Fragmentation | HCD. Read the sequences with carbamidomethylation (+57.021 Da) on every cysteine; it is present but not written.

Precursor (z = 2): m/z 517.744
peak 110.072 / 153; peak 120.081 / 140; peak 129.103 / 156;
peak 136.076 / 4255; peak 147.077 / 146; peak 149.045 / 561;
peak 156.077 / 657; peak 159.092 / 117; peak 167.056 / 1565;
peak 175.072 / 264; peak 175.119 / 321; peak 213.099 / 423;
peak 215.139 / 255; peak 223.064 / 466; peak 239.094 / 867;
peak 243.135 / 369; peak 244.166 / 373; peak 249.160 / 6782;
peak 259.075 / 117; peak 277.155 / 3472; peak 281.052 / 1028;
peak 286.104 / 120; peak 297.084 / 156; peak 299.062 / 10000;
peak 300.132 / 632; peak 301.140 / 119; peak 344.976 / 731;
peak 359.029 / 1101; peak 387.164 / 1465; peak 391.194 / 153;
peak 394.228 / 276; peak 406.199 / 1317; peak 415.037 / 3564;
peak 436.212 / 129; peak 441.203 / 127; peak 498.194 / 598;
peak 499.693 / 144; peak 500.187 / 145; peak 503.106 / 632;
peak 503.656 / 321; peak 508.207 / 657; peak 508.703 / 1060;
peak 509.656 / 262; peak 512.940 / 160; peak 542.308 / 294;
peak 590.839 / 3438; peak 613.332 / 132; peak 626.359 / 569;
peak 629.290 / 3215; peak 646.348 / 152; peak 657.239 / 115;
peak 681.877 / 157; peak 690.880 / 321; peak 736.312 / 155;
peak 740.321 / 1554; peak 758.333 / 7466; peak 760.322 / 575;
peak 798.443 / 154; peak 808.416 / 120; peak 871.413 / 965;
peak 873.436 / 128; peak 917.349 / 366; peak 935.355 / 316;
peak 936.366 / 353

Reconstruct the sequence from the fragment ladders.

The precursor has m/z 517.744 and charge 2+, which gives a neutral mass of 1033.473 Da.

Beginning at water plus a proton (19.018), read the y ions from the C-terminus:
y1 156.077: +137.059 = H
y2 213.099: +57.022 = G
y3 300.132: +87.033 = S
y4 387.164: +87.032 = S
y6 629.290: +242.126 = a gap that fits E + L/I, or K + N (order open)
y7 758.333: +129.043 = E
y8 871.413: +113.080 = L/I
Last y -> MH+ (whole peptide): 163.07 = Y

b series, N-terminal end first, starting from the mass of a proton (1.007):
b2 277.155: +276.148 = a gap that fits L/I + Y (order open)
b3 406.199: +129.044 = E

These steps get as far as YLE{242.126}SSGH, leaving the gaps open. Mass does not tell L from I, so L stands for either.

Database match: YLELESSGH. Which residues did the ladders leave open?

The gap of 242.126 is LE, calculated 242.127.
The peptide's calculated mass is 1033.472 Da.

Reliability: very strong, 99%
Fragment matches:
758.333,y7+
249.160,a2+
136.076,imm Y
277.155,b2+
629.290,y6+
740.321,y7-H2O+
387.164,y4+
406.199,b3+
871.413,y8+
156.077,y1+
300.132,y3+
498.194,y5-H2O+
213.099,y2+
243.135,int(LE)
175.072,int(SS)
215.139,int(LE-CO)
110.072,imm H
147.077,int(SS-CO)
436.212,y8++